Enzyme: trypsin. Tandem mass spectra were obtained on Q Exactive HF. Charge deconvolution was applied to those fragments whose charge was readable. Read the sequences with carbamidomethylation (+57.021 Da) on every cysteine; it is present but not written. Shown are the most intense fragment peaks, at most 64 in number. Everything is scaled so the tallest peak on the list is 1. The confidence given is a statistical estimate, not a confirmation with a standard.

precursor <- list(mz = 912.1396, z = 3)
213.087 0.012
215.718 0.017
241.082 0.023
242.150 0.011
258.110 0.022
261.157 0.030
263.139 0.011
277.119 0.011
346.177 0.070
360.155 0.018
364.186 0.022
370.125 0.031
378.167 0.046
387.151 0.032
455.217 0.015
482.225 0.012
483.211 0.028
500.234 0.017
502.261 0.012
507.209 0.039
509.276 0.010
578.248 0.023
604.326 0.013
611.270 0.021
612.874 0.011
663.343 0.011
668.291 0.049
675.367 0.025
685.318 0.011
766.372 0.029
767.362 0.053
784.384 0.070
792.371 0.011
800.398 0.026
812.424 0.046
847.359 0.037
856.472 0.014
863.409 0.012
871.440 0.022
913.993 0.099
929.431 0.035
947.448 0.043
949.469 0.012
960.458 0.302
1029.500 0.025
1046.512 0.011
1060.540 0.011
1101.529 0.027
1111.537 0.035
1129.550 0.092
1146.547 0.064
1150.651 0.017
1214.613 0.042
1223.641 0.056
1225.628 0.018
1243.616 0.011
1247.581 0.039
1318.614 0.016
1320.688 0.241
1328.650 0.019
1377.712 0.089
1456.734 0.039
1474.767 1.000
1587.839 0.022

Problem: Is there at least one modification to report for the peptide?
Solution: No, none to report.

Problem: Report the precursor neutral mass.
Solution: 2733.397 Da. Working: subtract the proton mass 1.00728 from the m/z, then multiply by 3.

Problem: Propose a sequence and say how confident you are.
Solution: QEELQGVYVTIPGPPTNVHATEINK
Probability: 99%

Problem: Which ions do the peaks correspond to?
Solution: 261.157: y2, 604.326: y5, 675.367: y6, 812.424: y7, 1223.641: y11, 1320.688: y12, 1377.712: y13, 1474.767: y14, 1587.839: y15, 258.110: b2, 387.151: b3, 500.234: b4, 685.318: b6, 784.384: b7, 947.448: b8, 1046.512: b9, 1456.734: y14-18, 241.082: b2-17, 370.125: b3-17, 482.225: b4-18, 483.211: b4-17, 611.270: b5-17, 668.291: b6-17, 766.372: b7-18, 767.362: b7-17, 929.431: b8-18, 1029.500: b9-17, 1129.550: b10-18, 1243.616: b11-17, 242.150: internal LQ, 263.139: internal VY, 346.177: internal YVT-18, 364.186: internal YVT, 509.276: internal PPTNV

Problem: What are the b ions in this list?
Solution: b2, b3, b4, b6, b7, b8 and b9.